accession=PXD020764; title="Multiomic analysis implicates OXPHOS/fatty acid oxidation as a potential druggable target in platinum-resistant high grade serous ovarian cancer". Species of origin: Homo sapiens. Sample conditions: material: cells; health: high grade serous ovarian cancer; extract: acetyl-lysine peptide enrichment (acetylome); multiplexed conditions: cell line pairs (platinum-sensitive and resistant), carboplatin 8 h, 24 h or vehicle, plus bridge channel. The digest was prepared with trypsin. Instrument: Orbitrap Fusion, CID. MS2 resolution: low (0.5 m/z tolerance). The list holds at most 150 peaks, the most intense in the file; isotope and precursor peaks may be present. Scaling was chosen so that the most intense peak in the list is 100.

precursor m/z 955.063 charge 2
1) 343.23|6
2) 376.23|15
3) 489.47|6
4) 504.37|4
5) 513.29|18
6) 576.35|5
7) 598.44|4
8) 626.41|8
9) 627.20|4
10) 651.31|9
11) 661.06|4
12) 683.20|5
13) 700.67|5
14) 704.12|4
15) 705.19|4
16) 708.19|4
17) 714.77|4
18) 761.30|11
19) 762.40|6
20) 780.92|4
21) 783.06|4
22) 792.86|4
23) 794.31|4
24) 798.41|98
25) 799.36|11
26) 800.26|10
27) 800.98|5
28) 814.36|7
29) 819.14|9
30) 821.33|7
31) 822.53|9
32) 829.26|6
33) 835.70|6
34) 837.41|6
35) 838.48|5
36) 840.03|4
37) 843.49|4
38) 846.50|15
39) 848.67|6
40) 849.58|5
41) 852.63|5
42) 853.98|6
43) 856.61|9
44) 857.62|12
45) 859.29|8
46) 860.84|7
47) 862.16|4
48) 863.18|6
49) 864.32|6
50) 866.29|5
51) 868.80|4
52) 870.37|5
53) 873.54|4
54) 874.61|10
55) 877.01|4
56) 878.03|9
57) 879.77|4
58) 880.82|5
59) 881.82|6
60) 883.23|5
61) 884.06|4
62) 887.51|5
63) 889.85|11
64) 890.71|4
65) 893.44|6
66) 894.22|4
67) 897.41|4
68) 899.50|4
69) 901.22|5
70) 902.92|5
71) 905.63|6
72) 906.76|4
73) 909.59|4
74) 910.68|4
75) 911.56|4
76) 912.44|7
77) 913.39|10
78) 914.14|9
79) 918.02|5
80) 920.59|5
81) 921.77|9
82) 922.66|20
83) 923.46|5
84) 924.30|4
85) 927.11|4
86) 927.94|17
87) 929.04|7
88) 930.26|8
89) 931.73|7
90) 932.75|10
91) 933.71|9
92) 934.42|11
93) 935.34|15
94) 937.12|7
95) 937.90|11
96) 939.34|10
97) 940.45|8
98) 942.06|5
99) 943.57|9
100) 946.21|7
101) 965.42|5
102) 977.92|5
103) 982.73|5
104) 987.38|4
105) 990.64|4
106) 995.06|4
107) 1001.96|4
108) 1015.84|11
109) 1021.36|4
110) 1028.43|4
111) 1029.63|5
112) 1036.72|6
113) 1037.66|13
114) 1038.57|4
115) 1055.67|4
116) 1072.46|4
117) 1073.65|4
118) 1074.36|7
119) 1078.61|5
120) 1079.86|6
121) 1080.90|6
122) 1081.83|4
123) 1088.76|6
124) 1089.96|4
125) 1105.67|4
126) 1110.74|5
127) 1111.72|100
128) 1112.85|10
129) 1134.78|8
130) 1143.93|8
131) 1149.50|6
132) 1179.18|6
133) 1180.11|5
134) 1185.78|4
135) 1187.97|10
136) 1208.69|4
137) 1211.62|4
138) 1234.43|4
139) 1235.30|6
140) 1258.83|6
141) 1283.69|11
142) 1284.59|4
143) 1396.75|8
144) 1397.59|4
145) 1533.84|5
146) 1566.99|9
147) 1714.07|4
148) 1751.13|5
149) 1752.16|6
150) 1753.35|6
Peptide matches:
1) [TMT6plex]-LK[Acetyl]IGDPSLYFQK[TMT6plex] 99%
Modified residues: a TMT 6/10/11-plex tag on the N-terminus, acetylation on K2 and a TMT 6/10/11-plex tag on K12
Theoretical neutral mass: 1908.1126 Da
Share of listed intensity explained: 30%
Bonds covered: 8 of 11
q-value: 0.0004
Protein: 2-5A-dependent ribonuclease (RNASEL, Q05823)
Observed mass: 1908.111 Da
What each peak is: 343.23 [b1], 376.23 [y1], 504.37 [y2], 513.29 [b2], 598.44 [a3], 626.41 [b3], 651.31 [y3], 798.41 [b5], 799.36 [b5 M+1], 814.36 [y4], 1078.61 [b8-NH3], 1111.72 [y7], 1112.85 [y7 M+1], 1208.69 [y8-H2O], 1258.83 [b9], 1283.69 [y9], 1284.59 [y9 M+1], 1396.75 [y10], 1397.59 [y10 M+1], 1533.84 [b11], 1566.99 [y11]